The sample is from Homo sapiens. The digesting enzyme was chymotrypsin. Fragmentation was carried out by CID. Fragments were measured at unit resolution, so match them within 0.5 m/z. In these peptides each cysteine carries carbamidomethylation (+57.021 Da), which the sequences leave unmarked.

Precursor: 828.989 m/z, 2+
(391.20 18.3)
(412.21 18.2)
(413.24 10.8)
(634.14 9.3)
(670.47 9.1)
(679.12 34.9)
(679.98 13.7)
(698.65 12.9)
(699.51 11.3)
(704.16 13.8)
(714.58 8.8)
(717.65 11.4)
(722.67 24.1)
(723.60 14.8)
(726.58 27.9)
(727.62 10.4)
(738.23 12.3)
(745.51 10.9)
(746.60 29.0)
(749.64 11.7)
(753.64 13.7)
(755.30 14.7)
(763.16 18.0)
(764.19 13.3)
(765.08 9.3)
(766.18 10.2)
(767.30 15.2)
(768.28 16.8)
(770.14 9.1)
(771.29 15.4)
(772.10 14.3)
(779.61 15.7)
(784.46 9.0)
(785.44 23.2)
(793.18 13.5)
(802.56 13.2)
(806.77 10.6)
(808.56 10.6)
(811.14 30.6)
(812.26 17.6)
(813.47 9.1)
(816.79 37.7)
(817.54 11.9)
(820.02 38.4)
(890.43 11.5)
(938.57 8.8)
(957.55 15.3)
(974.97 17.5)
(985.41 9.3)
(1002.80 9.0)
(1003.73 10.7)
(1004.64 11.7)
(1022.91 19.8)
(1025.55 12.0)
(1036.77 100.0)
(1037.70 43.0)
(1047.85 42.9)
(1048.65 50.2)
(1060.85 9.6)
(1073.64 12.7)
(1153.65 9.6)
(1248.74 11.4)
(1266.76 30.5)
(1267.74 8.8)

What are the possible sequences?
DLNKIAKEIKLPGAF, high

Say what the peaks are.
391.20 y(4), 745.51 y(7), 1073.64 y(10), 1025.55 b(9), 1153.65 b(10), 1266.76 b(11), 1248.74 b(11)-H2O, 820.02 p-H2O^2, 1267.74 b(11) M+1

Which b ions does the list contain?
b9, b10 and b11.

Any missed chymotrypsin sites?
After L2; 1 in total.